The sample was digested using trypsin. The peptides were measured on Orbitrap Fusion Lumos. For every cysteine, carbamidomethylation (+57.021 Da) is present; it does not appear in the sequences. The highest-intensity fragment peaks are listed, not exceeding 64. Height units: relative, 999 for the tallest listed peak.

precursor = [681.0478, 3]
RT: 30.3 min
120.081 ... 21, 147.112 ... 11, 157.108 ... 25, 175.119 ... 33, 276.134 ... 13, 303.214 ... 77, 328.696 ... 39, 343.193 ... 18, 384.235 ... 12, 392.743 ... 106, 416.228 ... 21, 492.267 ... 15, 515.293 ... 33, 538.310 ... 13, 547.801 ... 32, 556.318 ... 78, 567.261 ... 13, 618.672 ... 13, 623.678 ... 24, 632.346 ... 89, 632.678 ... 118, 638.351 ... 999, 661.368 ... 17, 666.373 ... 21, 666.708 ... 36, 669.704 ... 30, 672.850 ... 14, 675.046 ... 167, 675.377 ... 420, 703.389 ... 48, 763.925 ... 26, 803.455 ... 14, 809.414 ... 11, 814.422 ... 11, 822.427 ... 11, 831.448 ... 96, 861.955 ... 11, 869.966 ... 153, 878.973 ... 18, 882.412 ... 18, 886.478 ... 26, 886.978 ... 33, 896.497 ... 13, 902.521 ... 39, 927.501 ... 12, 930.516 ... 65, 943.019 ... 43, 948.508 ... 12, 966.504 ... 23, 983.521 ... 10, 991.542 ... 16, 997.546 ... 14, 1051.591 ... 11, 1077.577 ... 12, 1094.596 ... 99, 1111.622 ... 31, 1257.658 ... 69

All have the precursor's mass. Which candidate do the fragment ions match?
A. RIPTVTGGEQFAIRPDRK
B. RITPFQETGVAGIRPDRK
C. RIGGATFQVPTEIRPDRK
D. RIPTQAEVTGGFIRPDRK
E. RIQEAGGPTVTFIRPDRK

Chosen: C (RIGGATFQVPTEIRPDRK). Matched fragment ions of the b and y series: 9 for A, 9 for B, 16 for C, 9 for D and 10 for E.

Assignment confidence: very strong
Ion assignments:
147.112: y1
303.214: y2
515.293: y4
392.743: y6^2
1111.622: y9
886.478: y16^2
943.019: y17^2
384.235: b4
556.318: b6
703.389: b7
831.448: b8
416.228: b8^2
930.516: b9
1257.658: b12
763.925: b14^2
869.966: b16^2
896.497: y7-NH3
997.546: y8-NH3
1094.596: y9-NH3
547.801: y9-NH3^2
661.368: y11-NH3^2
538.310: b6-H2O
343.193: b7-H2O^2
814.422: b8-NH3
803.455: b15-H2O^2
902.521: a9
675.046: p-H2O^3
675.377: p-NH3^3
276.134: int FQ
120.081: Imm-F
886.978: y16^2 isotope